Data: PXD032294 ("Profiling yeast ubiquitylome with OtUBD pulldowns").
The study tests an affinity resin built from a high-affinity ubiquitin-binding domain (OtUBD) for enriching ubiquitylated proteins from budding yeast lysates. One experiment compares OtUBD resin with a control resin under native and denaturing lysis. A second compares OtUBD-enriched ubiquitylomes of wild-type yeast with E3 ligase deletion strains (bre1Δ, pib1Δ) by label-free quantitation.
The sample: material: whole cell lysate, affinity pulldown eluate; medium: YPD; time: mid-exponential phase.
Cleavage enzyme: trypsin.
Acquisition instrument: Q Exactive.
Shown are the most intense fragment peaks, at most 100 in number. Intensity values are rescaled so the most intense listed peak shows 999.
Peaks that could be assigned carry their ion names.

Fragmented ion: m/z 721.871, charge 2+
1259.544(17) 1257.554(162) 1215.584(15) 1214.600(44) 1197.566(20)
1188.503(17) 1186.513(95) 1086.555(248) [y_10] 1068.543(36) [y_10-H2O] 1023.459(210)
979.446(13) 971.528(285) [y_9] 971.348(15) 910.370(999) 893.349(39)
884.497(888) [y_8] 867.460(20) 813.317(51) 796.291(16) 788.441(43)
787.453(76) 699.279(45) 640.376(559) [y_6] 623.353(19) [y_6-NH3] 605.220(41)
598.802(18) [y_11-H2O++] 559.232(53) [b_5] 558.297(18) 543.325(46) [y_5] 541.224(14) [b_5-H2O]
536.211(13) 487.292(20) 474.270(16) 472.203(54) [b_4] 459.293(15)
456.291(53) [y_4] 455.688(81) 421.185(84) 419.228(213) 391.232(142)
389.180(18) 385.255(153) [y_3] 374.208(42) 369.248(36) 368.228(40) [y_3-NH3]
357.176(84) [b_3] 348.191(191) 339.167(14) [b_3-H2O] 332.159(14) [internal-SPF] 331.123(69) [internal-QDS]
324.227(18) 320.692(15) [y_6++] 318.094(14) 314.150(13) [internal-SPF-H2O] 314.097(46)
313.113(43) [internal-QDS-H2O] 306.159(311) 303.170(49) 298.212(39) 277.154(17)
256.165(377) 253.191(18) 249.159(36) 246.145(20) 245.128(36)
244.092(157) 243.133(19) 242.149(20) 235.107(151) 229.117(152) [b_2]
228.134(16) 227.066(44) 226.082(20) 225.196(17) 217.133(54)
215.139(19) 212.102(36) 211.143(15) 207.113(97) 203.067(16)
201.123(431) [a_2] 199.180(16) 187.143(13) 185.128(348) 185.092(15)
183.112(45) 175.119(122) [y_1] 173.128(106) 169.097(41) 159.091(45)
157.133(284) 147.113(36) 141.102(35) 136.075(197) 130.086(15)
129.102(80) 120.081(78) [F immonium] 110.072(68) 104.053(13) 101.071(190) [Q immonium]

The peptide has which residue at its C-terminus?
Arginine, symbol R.

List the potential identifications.
DLQDSPFPSAPLR - very likely

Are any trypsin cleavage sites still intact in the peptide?
None were missed.